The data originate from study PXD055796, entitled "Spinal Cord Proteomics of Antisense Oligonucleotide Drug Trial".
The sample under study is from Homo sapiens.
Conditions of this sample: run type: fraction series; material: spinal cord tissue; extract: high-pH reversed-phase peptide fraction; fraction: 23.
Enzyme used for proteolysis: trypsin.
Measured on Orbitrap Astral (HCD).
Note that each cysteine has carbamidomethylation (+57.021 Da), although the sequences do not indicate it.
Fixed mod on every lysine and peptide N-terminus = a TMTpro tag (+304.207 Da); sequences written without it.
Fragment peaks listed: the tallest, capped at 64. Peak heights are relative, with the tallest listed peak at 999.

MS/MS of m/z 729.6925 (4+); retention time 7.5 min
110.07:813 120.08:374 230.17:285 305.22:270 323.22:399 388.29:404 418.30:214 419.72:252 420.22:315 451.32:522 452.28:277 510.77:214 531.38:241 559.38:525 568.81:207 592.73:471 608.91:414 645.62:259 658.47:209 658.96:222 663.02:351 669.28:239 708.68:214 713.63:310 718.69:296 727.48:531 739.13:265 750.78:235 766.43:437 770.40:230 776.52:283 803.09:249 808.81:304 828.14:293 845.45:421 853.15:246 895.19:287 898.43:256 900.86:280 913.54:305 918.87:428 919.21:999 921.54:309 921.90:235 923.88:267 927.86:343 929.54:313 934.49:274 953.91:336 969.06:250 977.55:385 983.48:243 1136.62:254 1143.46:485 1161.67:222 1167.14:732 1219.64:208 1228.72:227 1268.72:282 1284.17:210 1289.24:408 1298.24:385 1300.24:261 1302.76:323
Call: ILKPGVVHVIDVDRGEEK
Reliability: fairly confident
Modifications: only the fixed ones
Elemental formula: C113[13C]21H226N28[15N]6O36
Calculated monoisotopic mass: 2914.7426 Da
Cleavages seen: 8 of 17
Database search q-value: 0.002
Species: Homo sapiens
Cleavage: one end was not made by the enzyme
Order not fixed by the main ion series: K3-G5, V7-V9, I10-D11, V12-R14, G15-E17
Identified fragments: 451.32 y1, 766.43 y4, 1136.62 y7, 568.81 y7++, 418.30 b1, 531.38 b2, 559.38 b5++, 608.91 b6++, 776.52 b9++, 510.77 y6-NH3++, 110.07 immonium H, 305.22 tag ion